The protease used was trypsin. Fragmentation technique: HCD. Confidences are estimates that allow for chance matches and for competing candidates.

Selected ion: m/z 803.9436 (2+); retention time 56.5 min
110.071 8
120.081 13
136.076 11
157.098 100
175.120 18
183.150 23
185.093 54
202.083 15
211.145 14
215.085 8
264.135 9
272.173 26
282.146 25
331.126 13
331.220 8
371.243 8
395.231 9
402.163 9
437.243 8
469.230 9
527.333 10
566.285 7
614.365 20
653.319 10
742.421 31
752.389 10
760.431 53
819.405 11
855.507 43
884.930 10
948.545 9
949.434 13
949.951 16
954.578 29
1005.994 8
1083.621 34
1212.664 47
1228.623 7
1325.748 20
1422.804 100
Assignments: no assignments
Ranked matches: no reliable match
Observed mass: 1605.873 Da